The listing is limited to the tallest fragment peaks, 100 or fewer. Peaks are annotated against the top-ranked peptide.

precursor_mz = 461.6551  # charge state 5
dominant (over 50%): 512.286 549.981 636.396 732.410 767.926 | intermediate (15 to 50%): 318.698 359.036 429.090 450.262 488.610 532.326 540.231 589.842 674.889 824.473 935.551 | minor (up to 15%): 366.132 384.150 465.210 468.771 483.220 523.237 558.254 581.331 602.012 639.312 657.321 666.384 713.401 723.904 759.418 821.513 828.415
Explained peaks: 512.286 y14+++, 767.926 y14++, 549.981 y15+++, 732.410 y13++, 636.396 y5, 488.610 y13+++, 589.842 y10++, 674.889 y12++, 450.262 y12+++, 318.698 y5++, 532.326 y9++, 935.551 y8, 824.473 y15++, 602.012 y17+++, 384.150 b4-H2O, 821.513 y7, 558.254 b6, 723.904 y13-NH3++, 759.418 y14-NH3++, 666.384 y12-NH3++, 581.331 y10-NH3++, 483.220 b5-H2O, 657.321 b7, 639.312 b7-H2O
Peptide candidates: {"EGQSVGVIADGIDKNGKPHKVR": "99%"}
PTMs: none
Formula: C98H166N32O32
Monoisotopic mass: 2303.2346 Da
Matched intensity: 88%
Backbone bonds with an ion: 11 of 21
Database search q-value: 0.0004
Measured neutral mass: 2303.239 Da
Stretches of unproven order: E1-V5, G11-I12, G16-K17, P18-R22

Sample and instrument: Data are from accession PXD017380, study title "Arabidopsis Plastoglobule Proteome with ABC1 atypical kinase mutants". The specimen is from Arabidopsis thaliana. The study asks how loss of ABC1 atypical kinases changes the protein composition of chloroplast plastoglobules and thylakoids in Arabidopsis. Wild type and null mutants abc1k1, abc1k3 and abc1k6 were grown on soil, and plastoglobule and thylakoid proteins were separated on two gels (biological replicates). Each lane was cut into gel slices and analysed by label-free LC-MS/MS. Sample details: strain: Col-0; time: 2.5 weeks growth; medium: soil, 16 hour photoperiod. Protease used: trypsin. Measured on Q Exactive.